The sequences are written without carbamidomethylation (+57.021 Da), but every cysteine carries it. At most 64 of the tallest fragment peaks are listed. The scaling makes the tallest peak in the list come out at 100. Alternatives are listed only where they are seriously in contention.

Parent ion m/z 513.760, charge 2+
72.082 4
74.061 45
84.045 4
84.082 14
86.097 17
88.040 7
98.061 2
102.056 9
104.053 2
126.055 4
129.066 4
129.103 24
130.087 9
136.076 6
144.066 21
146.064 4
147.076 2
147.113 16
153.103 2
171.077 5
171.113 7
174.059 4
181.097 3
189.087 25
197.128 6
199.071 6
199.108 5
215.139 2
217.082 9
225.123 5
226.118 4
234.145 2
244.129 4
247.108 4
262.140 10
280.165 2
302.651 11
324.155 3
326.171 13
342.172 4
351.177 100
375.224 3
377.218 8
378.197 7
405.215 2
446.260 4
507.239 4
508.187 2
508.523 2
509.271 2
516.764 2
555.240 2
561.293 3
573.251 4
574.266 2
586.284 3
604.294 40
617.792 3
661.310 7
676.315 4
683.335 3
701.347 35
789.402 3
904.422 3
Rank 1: (-17.03)-QLTPPEGSSK
Probability: 0.99
Molecular formula: C44H71N11O17 | Matched intensity: 68% | Backbone bonds with an ion: 7 of 9 | Neutral mass: 1025.505 Da | Residues the ladder does not order: Q1-L2, G7-S8
Assignments:
72.082 4 n/a
74.061 45 imm(T)
84.045 4 a1
84.082 14 imm(K-NH3)
86.097 17 imm(L/I)
88.040 7 n/a
98.061 2 n/a
102.056 9 imm(E)
104.053 2 n/a
126.055 4 n/a
129.066 4 n/a
129.103 24 y1-H2O
130.087 9 y1-NH3
136.076 6 n/a
144.066 21 n/a
146.064 4 n/a
147.076 2 n/a
147.113 16 y1
153.103 2 n/a
171.077 5 n/a
171.113 7 int. TP-CO
174.059 4 n/a
181.097 3 int. TP-H2O
189.087 25 n/a
197.128 6 a2
199.071 6 n/a
199.108 5 int. TP
215.139 2 int. LT
217.082 9 n/a
225.123 5 b2
226.118 4 n/a
234.145 2 y2
244.129 4 n/a
247.108 4 n/a
262.140 10 n/a
280.165 2 n/a
302.651 11 y6++
324.155 3 int. PPE
326.171 13 b3
342.172 4 y7-H2O++
351.177 100 y7++
375.224 3 n/a
377.218 8 n/a
378.197 7 y4
405.215 2 b4-H2O
446.260 4 n/a
507.239 4 y5
508.187 2 n/a
508.523 2 n/a
509.271 2 n/a
516.764 2 n/a
555.240 2 int. PPEGSS
561.293 3 n/a
573.251 4 n/a
574.266 2 n/a
586.284 3 y6-H2O
604.294 40 y6
617.792 3 n/a
661.310 7 n/a
676.315 4 n/a
683.335 3 y7-H2O
701.347 35 y7
789.402 3 n/a
904.422 3 n/a

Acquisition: organism=Homo sapiens. Proteomic profiling of human erythropoiesis, with erythroid cells differentiated in culture from umbilical cord blood progenitors and sampled at seven stages of differentiation. Proteins were quantified label-free across the differentiation time course. Conditions of this sample: material: cord blood-derived erythroid cells; method: label-free, Q Exactive. Proteins were digested with trypsin. Peptide fragmentation: HCD.